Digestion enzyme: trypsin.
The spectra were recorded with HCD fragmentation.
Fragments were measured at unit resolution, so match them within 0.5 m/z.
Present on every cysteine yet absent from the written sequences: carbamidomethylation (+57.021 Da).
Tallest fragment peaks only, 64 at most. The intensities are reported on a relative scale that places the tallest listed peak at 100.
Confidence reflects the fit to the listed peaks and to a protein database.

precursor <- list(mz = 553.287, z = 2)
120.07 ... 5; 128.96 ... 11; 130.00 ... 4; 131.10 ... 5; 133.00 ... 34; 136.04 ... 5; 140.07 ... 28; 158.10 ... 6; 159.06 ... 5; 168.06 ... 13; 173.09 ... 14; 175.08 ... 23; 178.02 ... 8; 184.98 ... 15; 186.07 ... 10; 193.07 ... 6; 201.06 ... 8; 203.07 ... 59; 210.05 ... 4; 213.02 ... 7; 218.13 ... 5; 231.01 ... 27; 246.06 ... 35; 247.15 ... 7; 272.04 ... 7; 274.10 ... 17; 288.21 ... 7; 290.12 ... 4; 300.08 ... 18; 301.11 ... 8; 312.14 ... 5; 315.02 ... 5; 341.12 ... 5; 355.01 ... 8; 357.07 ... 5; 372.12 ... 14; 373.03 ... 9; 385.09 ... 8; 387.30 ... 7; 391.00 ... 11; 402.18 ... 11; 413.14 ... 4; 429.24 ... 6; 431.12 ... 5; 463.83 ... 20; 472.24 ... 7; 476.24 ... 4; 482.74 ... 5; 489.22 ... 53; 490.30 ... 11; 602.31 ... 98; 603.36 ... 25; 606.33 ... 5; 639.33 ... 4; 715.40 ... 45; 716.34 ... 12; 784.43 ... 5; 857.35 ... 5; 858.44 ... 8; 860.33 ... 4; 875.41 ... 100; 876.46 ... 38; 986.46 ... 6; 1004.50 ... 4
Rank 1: TECLLSNLR 0.99
Molecular formula: C45H80N14O16S | Bonds covered: 8 of 8 | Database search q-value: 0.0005 | Observed mass: 1104.559 Da
Peaks accounted for: y7 (875.41); y5 (602.31); a2 (203.07); y4 (489.22); y6 (715.40); y7 isotope (876.46); b2 (231.01); y5 isotope (603.36); y1 (175.08); y6 isotope (716.34); y3 (402.18); y4 isotope (490.30); b3 (391.00); y7-NH3 (858.44); y3-NH3 (385.09); y4-NH3 (472.24); y2 (288.21); b2-H2O (213.02); y8-H2O (986.46); y1-NH3 (158.10); y7-H2O (857.35); a4 (476.24); y8 (1004.50)